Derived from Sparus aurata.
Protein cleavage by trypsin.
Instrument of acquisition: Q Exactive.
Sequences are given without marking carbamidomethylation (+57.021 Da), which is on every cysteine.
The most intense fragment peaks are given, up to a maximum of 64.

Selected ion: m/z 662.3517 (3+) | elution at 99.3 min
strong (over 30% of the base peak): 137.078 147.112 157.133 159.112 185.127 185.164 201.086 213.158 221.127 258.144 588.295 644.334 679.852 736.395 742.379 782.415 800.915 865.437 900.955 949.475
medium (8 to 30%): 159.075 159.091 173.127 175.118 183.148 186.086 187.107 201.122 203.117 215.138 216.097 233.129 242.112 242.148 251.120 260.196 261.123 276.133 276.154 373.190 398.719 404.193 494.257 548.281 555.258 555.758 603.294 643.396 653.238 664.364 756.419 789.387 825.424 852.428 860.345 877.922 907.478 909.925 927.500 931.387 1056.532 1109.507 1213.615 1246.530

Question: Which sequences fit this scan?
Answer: ALAEELAPERGFLPAGSEK (confidence 99%)

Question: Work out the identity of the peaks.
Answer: 157.133 = a2; 185.127 = b2; 147.112 = y1; 900.955 = y17(2+); 644.334 = y12(2+); 800.915 = y15(2+); 736.395 = y14(2+); 588.295 = y6; 865.437 = y16(2+); 679.852 = y13(2+); 258.144 = y2-18; 216.097 = internal AGS; 276.154 = y2

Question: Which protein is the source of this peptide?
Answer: Betaine-homocysteine methyltransferase (LOC115592654, A0A671VFF0), residues 344 to 362.

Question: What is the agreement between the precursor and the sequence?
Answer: The calculated m/z equals 662.3495; accordingly, the error equals +3.4 ppm.

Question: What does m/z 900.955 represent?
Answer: m/z 900.955 represents y17(2+), namely the last 17 residues (AEELAPERGFLPAGSEK), charge 2+.